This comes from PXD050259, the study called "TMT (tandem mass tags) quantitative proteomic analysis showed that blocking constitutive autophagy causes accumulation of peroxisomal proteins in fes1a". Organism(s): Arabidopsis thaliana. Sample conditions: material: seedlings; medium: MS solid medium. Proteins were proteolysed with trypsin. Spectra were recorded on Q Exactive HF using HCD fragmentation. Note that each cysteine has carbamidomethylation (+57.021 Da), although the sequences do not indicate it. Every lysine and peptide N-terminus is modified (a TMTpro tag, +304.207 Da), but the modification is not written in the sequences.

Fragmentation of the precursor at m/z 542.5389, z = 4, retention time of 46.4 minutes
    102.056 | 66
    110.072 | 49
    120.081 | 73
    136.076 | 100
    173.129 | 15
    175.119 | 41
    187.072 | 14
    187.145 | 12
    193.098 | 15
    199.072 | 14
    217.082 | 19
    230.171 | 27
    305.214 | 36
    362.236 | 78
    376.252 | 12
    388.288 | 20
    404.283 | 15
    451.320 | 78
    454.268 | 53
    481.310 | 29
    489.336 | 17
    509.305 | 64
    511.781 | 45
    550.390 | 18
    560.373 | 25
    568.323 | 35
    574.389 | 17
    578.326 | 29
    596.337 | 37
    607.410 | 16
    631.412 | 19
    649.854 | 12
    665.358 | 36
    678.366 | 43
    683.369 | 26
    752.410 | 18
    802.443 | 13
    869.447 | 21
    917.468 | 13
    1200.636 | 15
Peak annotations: 175.12 y1 | 454.27 y5++ | 511.78 y6++ | 568.32 y7++ | 649.85 y8++ | 678.37 y9++ | 362.24 b1 | 509.31 b2 | 596.34 b3 | 683.37 b4 | 578.33 b3-H2O | 665.36 b4-H2O | 481.31 a2 | 187.07 int EG | 199.07 int SE-H2O | 217.08 int SE | 102.06 Imm-E | 120.08 Imm-F | 136.08 Imm-Y | 305.21 tag ion
Possible sequences:
1. GFSSEGYIDGKNER: 99%
Molecular formula: C82[13C]14H149N21[15N]4O31 | Calculated mass: 2166.1202 Da | Matched intensity: 66% | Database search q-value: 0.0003 | Measured neutral mass: 2166.126 Da | Residues the ladder does not order: G10-E13